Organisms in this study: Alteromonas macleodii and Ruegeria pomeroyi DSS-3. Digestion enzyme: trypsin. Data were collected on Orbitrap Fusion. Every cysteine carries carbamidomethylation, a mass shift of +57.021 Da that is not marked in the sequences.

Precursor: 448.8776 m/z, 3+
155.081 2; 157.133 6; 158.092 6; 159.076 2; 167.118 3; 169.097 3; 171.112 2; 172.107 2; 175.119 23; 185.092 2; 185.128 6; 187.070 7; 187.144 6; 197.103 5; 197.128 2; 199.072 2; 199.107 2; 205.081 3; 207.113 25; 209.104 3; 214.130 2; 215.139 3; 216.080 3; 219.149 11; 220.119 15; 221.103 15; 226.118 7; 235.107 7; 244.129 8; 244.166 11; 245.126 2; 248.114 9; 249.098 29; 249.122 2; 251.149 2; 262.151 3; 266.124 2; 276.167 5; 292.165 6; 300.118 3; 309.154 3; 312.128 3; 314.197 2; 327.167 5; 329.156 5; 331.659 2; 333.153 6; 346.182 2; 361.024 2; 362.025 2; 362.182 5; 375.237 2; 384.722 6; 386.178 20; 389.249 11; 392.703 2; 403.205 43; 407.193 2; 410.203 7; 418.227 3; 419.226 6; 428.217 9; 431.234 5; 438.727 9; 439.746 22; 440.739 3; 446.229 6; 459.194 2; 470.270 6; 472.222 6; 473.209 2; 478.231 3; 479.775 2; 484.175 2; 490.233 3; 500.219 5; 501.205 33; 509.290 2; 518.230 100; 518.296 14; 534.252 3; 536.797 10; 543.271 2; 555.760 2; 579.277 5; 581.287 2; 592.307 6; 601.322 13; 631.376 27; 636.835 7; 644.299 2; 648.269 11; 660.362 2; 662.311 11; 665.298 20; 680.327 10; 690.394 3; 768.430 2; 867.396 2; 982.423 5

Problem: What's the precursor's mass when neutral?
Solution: With 1.00728 as the proton mass, (m/z − 1.00728) × 3 = 1343.611 Da.

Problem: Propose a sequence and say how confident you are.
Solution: AYKDTTFN[Deamidated]GRGN 99%

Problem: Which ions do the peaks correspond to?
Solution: 207.113 is a2; 214.130 is internal GR; 235.107 is b2; 244.129 is internal KD; 249.122 is internal TF; 292.165 is internal YK; 329.156 is y3-NH3; 331.659 is b6-H2O^2+; 333.153 is y6^2+; 346.182 is y3; 386.178 is y4-NH3; 403.205 is y4; 407.193 is internal YKD; 478.231 is b4; 500.219 is b9^2+; 501.205 is y5-NH3; 518.230 is y5; 555.760 is y10^2+; 579.277 is b5; 648.269 is y6-NH3; 662.311 is b6-H2O; 665.298 is y6; 680.327 is b6; 867.396 is y8; 982.423 is y9

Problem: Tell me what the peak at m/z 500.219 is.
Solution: Ion: b9^2+. m/z: 500.219. Corresponds to the first 9 residues (AYKDTTFNG), charge 2+.

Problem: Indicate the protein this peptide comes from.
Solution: Iron-sulfur-binding protein, RdxA/RdxB/FixG family (SPO3522, Q5LMP1, Ruegeria pomeroyi), residues 464 to 475.

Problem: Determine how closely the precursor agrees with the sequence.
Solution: Theoretical m/z 448.8775; mass error +0.3 ppm.